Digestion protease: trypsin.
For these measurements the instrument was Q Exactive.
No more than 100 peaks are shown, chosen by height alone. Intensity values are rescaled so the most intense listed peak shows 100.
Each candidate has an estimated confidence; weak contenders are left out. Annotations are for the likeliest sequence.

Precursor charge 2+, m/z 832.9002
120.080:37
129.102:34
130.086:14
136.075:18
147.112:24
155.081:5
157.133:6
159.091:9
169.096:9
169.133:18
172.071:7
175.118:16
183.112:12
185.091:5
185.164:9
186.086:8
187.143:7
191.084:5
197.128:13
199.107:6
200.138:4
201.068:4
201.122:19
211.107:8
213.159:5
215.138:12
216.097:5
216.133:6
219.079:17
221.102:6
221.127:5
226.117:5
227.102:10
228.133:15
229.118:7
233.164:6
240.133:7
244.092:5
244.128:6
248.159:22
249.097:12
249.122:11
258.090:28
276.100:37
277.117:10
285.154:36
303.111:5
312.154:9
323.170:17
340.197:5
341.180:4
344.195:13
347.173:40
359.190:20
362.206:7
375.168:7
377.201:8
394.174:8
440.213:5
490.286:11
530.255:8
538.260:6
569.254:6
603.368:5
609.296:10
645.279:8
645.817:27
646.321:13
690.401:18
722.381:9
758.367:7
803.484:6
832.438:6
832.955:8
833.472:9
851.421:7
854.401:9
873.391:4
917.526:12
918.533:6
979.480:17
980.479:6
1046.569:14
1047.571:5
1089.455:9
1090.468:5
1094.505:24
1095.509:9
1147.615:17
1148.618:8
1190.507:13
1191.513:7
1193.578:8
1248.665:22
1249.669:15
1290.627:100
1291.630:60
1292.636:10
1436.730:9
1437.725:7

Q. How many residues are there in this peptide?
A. Its length is 15 residues.

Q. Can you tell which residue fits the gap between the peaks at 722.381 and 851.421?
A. The residue mass of glutamate (E) is 129.043, which matches the gap of 129.040.

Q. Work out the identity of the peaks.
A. 175.118 y1 | 538.260 y4 | 609.296 y5 | 722.381 y6 | 851.421 y7 | 979.480 y8 | 1094.505 y9 | 1193.578 y10 | 1290.627 y11 | 645.817 y11(2+) | 219.079 b2 | 276.100 b3 | 375.168 b4 | 758.367 y14-H2O(2+) | 201.068 b2-H2O | 258.090 b3-H2O | 191.084 a2 | 347.173 a4 | 226.117 internal SGV-H2O | 244.128 internal SGV | 312.154 internal PVD | 341.180 internal SGVP | 440.213 internal PVDQ | 569.254 internal PVDQE | 120.080 imm(F) | 646.321 y11(2+)+i | 980.479 y8+i | 1095.509 y9+i | 1291.630 y11+i | 1292.636 y11+2i

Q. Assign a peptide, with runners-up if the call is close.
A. MSGVPVDQELAFTDR 0.99

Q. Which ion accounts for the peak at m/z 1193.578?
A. Peak at m/z 1193.578, assigned y10: the last 10 residues (VDQELAFTDR), charge 1+.